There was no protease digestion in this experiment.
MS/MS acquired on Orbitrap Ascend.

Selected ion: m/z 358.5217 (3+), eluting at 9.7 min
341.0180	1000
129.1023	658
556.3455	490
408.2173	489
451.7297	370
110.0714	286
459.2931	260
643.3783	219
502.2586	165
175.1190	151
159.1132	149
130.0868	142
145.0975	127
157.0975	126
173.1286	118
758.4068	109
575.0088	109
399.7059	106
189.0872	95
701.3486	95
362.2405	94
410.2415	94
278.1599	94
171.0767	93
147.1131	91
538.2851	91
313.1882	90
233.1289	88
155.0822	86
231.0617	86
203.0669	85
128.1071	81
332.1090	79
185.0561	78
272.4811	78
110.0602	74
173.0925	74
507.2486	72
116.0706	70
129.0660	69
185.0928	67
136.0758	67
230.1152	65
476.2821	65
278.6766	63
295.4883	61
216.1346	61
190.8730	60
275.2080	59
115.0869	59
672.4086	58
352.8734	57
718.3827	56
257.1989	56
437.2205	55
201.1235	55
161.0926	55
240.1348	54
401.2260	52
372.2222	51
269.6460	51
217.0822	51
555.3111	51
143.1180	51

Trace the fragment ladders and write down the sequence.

The neutral mass calculated from the precursor m/z 358.5217 and charge 3+ is 1072.543 Da.

We read the y series from the C-terminus, starting from water plus a proton (19.018):
y1 147.1131: +128.0953 = K
y2 275.2080: +128.0949 = K
y3 362.2405: +87.0325 = S
y4 459.2931: +97.0526 = P
y5 556.3455: +97.0524 = P
y6 643.3783: +87.0328 = S
y7 758.4068: +115.0285 = D
Remaining mass between the last y ion and MH+: 315.14 = a gap (residues unknown)

Partial sequence: [315.14]DSPPSKK.

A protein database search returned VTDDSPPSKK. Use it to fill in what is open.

315.14: VTD, 315.143 by calculation
Total: 1072.540 Da calculated, 1072.543 Da from the precursor.

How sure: confident, 99%
Marked peaks:
147.1131	y1
275.2080	y2
362.2405	y3
459.2931	y4
556.3455	y5
278.6766	y5^2
643.3783	y6
758.4068	y7
437.2205	y8^2
201.1235	b2
129.1023	y1-H2O
130.0868	y1-NH3
257.1989	y2-H2O
313.1882	y6-H2O^2
173.1286	a2
332.1090	int TDD
410.2415	int PPSK